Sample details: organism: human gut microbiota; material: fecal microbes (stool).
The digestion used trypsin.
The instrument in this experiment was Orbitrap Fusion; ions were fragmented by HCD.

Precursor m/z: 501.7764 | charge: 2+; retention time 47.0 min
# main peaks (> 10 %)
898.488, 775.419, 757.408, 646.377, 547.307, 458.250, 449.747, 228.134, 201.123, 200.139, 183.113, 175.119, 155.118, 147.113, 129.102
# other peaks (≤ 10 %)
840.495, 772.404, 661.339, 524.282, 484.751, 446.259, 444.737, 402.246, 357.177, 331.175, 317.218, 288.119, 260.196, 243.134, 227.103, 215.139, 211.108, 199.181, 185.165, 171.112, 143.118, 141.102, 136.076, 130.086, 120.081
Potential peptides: {"NIEVTEGIK": 0.99}
Molecular formula: C43H75N11O16; Error: -1.1 ppm; Share of listed intensity explained: 73%; Bonds covered: 7 of 8; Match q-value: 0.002; Observed mass: 1001.538 Da
Peak annotations:
ion	m/z
a(2)	200.139
y(7)	775.419
int. VT	201.123
y(6)	646.377
b(2)	228.134
y(1)-H2O	129.102
int. VT-H2O	183.113
y(5)	547.307
y(7)-H2O	757.408
y(1)	147.113
y(3)	317.218
y(1)-NH3	130.086
int. IE-CO	215.139
y(4)	446.259
b(3)	357.177
int. TEG	288.119
int. IE	243.134
y(2)	260.196
b(2)-NH3	211.108
int. GI-CO	143.118
int. GI	171.112